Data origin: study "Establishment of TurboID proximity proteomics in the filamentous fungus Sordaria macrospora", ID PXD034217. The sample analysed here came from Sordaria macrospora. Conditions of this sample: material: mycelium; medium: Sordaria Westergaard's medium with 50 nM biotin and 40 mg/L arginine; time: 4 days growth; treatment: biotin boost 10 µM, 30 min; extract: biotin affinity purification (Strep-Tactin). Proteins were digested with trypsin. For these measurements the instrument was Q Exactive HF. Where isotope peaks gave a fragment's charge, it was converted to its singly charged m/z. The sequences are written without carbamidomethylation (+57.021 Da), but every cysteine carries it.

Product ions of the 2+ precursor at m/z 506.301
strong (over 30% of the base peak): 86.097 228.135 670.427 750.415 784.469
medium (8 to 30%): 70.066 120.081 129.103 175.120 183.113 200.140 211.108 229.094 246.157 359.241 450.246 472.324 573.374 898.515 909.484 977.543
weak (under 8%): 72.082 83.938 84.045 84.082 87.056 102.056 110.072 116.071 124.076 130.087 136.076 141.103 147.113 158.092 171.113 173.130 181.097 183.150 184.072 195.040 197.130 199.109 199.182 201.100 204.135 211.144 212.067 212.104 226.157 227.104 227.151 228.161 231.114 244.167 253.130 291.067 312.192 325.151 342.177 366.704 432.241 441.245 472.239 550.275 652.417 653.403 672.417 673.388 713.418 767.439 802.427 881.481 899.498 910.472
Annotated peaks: y1 +R = 175.120; y2 +A = 246.157; y3 +L = 359.241; y4 +I = 472.324; y5 +T = 573.374; y6 +P = 670.427; y7 +N = 784.469; y8 +N = 898.515; b2 +IN = 228.135; b3 +N = 342.177; y1-NH3 = 158.092; y6-H2O = 652.417; y6-NH3 = 653.403; y7-NH3 = 767.439; y8-NH3 = 881.481; y8-NH3++ = 441.245; b2-NH3 = 211.108; b3-NH3 = 325.151; a2 = 200.140; int PT-CO = 171.113; int PT-H2O = 181.097; int PT = 199.109; int NN-CO = 201.100; int NP = 212.104; int NN = 229.094; int PTI = 312.192; immonium P = 70.066; immonium L/I = 86.097; immonium N = 87.056
Rank 1: INNPTILAR [0.99]
Modifications: none
Calculated mass: 1010.5873 Da
Matched intensity: 68%
Protein match: Phosphoketolase (SMACR_06396, A0A8S8ZI62)
Protein positions: 229-237
Species: Sordaria macrospora
Order not shown by the fragments: none